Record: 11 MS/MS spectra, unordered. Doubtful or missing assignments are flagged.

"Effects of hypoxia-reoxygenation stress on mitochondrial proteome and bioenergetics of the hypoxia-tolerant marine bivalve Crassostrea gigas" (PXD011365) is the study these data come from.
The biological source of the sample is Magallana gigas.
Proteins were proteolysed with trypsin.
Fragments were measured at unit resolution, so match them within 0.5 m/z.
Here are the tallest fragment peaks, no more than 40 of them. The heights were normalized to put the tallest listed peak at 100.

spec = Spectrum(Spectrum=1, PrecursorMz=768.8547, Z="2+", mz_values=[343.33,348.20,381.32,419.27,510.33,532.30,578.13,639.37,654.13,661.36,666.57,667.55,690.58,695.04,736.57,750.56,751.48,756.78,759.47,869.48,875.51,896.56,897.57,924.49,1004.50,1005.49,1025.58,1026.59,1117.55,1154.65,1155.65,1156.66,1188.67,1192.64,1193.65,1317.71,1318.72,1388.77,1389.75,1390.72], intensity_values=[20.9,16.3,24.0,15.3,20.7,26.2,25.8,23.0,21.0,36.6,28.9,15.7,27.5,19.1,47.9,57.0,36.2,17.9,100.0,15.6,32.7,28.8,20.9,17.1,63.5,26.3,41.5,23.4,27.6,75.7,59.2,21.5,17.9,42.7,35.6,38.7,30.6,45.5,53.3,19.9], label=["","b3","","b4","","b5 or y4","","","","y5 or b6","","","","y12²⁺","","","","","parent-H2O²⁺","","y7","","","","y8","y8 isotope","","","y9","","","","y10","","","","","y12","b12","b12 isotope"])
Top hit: M[Oxidation]EAAIELTEEQQK via the M+1 peak
Chance of being right: 0.85
Modifications: oxidation on M1
Matched intensity: 38%
Order not shown by the fragments: E2-A3, L7-Q12

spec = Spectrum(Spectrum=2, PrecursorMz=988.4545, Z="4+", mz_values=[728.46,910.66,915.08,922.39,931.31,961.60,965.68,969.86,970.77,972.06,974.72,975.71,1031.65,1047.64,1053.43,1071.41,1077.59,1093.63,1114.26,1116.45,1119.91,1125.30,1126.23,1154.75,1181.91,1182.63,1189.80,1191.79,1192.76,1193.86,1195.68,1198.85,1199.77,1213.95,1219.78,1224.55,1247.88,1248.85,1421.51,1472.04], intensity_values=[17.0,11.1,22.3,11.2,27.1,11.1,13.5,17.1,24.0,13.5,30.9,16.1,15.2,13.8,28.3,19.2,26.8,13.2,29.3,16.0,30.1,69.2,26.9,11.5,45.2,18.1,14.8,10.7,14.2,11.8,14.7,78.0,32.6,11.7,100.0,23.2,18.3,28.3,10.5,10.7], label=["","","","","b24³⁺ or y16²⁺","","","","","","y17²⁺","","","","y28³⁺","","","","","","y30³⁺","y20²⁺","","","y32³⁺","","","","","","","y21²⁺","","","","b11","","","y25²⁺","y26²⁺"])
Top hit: FM[Oxidation]LGEQASQTDC[Carbamidomethyl]AVFGMLSQIHWHSFGGTGETLYK via the M+1 peak
Chance of being right: 0.55
Also possible: FM[Oxidation]LGEQASQTDC[Carbamidomethyl]AVFGMLSQ[Deamidated]IHWHSFGGTGETLYK (confidence 0.30)
The 1 Da shift has two readings: isotope or deamidation.

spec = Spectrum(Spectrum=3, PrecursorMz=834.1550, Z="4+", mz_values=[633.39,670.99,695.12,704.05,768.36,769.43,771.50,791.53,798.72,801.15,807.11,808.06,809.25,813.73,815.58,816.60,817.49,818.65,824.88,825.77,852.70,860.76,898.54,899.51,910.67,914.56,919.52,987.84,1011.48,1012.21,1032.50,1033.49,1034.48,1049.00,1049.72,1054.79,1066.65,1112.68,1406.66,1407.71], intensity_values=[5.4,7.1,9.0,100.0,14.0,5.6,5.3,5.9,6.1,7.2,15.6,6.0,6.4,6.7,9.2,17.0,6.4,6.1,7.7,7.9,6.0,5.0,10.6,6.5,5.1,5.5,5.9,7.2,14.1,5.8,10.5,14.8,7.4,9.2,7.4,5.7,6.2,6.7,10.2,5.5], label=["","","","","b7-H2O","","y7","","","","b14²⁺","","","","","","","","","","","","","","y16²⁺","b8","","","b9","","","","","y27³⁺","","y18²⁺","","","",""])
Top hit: TSLAC[Carbamidomethyl]RPQPVDC[Carbamidomethyl]QVQDEKGTQYDLSPLAR via the M+1 peak
Chance of being right: 0.70

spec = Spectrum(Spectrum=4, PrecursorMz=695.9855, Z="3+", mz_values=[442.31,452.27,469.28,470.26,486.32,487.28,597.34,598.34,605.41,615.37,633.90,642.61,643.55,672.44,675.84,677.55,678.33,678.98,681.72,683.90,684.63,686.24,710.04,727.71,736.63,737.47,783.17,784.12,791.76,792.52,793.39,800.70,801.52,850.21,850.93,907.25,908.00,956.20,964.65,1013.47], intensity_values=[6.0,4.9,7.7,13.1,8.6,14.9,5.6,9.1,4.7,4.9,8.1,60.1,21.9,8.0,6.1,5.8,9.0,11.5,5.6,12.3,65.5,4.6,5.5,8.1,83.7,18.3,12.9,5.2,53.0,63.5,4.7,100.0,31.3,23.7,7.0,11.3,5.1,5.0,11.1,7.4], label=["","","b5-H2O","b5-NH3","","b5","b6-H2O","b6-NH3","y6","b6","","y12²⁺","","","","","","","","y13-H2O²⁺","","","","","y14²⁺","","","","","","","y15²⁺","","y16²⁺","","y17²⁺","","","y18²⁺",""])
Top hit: ASN[Deamidated]NVQSTPNSENHVGNSTK
Chance of being right: 0.30
Also possible: ASNN[Deamidated]VQSTPNSENHVGNSTK (confidence 0.20); ASNNVQSTPNSEN[Deamidated]HVGNSTK (confidence 0.10); ASNNVQSTPN[Deamidated]SENHVGNSTK (confidence 0.10)
The fragments leave the site open.

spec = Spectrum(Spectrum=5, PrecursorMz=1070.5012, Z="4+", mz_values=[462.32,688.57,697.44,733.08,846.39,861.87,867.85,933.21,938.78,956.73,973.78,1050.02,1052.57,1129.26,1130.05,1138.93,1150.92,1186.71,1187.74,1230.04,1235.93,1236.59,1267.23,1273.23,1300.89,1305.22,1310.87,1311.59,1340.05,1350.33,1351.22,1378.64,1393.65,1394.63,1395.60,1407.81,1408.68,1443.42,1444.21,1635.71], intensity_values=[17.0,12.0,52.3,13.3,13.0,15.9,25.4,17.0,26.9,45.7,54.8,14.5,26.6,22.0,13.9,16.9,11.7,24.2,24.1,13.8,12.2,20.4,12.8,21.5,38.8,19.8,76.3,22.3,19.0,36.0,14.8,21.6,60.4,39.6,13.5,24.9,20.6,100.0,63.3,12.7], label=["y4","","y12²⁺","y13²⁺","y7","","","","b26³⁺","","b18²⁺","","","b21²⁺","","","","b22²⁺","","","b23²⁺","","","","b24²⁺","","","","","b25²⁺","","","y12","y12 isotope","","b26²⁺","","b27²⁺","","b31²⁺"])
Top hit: SKLPLDTTESSNTERGDNPDVDVEVDAPTEGYQQQLSDK via the M+1 peak
Chance of being right: 0.65
Also possible: SKLPLDTTESSN[Deamidated]TERGDNPDVDVEVDAPTEGYQQQLSDK (confidence 0.10); SKLPLDTTESSNTERGDN[Deamidated]PDVDVEVDAPTEGYQQQLSDK (confidence 0.10)

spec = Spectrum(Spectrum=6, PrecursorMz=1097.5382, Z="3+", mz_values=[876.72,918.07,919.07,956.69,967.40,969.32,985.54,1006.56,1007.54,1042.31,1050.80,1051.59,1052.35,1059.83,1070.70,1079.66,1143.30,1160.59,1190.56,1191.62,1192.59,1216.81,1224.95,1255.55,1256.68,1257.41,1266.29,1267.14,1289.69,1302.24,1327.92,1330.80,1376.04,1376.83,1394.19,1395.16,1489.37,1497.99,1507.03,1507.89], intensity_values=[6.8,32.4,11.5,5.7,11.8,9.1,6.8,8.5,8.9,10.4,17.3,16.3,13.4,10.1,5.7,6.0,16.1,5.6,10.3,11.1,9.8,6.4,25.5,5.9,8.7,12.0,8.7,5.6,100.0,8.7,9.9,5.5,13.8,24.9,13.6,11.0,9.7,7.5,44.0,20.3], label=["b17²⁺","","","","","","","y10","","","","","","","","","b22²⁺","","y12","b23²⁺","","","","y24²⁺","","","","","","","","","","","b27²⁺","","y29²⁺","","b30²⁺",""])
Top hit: NAQPGTVIHPGQPQVQVAN[Deamidated]YPSPGYGQGPAPY
Chance of being right: 0.30
Also possible: NAQPGTVIHPGQPQVQ[Deamidated]VANYPSPGYGQGPAPY (confidence 0.15); NAQPGTVIHPGQPQ[Deamidated]VQVANYPSPGYGQGPAPY (confidence 0.15); NAQPGTVIHPGQ[Deamidated]PQVQVANYPSPGYGQGPAPY (confidence 0.15)
The fragments leave the site open.

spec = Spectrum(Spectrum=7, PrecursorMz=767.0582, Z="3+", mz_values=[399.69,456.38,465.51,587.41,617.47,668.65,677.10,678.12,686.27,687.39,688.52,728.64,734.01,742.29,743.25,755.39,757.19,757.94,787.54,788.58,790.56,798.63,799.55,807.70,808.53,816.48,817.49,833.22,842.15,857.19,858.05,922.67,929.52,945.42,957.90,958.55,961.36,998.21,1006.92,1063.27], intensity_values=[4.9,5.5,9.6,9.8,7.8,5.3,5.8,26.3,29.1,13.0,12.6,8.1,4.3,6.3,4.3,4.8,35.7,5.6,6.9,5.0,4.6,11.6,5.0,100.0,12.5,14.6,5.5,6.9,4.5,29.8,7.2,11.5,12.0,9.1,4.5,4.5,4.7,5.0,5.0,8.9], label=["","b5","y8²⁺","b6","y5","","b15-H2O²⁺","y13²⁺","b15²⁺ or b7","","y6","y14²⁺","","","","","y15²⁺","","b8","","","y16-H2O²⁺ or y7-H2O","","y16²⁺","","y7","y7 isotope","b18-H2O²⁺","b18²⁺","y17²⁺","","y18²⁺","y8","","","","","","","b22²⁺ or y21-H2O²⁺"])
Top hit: GVDLAMVTGTGPN[Deamidated]GVIQADDVLR
Chance of being right: 0.90
Modifications: deamidation on N13
Matched intensity: 76%
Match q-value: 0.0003
Order not shown by the fragments: G1-A5, G11-V15, D19-R23

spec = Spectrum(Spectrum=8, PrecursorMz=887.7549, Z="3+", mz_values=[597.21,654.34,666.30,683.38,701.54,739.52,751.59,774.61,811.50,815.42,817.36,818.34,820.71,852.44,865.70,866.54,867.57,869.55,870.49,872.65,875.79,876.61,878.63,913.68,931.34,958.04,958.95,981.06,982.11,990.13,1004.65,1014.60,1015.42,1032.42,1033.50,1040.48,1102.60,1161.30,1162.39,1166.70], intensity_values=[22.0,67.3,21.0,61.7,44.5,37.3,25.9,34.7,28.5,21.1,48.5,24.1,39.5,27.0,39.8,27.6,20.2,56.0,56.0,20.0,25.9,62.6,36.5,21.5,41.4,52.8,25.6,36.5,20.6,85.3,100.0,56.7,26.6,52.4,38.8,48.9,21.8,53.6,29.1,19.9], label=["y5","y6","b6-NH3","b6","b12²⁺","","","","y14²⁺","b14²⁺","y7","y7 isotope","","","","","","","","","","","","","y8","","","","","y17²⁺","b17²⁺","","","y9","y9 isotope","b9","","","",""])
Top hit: ALQQNQPFIFDVVETNYGN[Deamidated]GYDK
Chance of being right: 0.80

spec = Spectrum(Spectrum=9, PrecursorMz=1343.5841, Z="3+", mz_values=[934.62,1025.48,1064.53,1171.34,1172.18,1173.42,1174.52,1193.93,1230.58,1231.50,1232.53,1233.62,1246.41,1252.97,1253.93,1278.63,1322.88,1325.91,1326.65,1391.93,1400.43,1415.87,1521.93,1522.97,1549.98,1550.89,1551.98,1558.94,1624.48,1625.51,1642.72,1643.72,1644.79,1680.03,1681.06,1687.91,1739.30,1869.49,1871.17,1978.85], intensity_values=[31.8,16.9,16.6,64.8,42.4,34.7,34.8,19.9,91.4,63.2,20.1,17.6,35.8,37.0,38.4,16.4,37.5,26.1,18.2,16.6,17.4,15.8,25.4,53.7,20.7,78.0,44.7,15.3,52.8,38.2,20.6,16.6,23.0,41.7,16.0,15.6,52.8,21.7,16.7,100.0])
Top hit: no confident match

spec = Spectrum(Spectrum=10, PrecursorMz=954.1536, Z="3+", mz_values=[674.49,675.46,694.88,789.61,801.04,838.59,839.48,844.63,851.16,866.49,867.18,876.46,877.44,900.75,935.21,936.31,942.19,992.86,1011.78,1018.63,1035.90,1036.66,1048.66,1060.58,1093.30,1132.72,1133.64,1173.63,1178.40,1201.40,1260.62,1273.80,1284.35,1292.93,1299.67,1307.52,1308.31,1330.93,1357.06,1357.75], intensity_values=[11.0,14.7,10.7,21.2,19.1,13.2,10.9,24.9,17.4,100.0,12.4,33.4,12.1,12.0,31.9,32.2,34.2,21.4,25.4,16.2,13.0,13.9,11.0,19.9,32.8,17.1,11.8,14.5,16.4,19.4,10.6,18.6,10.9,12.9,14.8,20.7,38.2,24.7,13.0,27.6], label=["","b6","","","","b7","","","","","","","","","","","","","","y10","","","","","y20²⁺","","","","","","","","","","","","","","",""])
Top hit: YELVGIYPAQEFFAVN[Deamidated]PTTGSVTVTR
Chance of being right: 0.35
Also possible: YELVGIYPAQEFFAVNPTTGSVTVTR via the M+1 peak (confidence 0.15); YELVGIYPAQ[Deamidated]EFFAVNPTTGSVTVTR (confidence 0.10)

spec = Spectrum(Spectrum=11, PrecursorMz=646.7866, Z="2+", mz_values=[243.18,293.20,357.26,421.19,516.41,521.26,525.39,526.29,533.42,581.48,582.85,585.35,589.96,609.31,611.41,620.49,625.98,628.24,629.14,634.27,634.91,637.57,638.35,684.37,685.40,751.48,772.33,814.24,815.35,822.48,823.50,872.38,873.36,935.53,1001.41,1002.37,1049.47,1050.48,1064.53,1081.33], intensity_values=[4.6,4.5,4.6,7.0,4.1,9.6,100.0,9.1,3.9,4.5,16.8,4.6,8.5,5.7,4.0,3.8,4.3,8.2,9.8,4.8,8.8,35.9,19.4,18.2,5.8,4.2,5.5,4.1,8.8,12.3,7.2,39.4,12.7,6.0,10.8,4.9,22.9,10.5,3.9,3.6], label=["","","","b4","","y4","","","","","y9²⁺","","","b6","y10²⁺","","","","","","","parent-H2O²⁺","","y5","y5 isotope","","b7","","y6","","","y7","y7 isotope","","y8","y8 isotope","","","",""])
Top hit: AGYEGMYC[Propionamide]TVK
Chance of being right: 0.70